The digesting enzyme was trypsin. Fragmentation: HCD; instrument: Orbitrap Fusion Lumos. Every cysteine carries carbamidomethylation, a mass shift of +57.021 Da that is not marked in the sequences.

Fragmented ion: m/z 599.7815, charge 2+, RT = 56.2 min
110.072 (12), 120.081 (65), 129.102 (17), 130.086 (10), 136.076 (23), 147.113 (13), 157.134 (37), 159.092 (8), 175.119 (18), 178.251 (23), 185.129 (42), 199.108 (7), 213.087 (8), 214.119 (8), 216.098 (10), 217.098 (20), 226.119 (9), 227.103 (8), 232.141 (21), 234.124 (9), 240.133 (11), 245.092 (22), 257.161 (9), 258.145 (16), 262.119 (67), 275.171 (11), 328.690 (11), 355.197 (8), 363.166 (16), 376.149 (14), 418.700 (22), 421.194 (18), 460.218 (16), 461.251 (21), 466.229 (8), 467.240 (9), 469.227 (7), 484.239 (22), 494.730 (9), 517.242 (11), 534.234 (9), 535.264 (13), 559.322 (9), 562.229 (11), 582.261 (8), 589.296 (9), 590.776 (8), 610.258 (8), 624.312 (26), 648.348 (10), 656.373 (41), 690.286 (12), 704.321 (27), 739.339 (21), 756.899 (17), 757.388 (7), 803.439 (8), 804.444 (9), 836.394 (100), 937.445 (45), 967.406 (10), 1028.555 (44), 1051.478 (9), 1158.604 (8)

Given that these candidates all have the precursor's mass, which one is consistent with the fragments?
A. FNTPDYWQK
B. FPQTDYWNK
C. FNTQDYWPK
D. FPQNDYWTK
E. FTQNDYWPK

FNTPDYWQK (A).

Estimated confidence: 0.99
Fragment annotation: Imm-F at 120.081, y1-H2O at 129.102, y1-NH3 at 130.086, Imm-Y at 136.076, y1 at 147.113, Imm-W at 159.092, TP internal at 199.108, PD internal at 213.087, NT internal at 216.098, a2 at 234.124, b2-NH3 at 245.092, y2-H2O at 257.161, y2-NH3 at 258.145, b2 at 262.119, y2 at 275.171, b3 at 363.166, PDY internal at 376.149, y6 2+ at 418.700, b4 at 460.218, y3 at 461.251, y7 2+ at 469.227, y8-H2O 2+ at 517.242, PDYW internal at 562.229, p-H2O 2+ at 590.776, y4 at 624.312, PDYWQ internal at 690.286, y5 at 739.339, y6 at 836.394, y7 at 937.445, y8 at 1051.478
Likely co-fragmented peptide: ALVPEKEPQFPSVTPR (3+), giving y1 at 175.119, b2 at 185.129, y5 at 559.322, y6 at 656.373, y7 at 803.439, y9 at 1028.555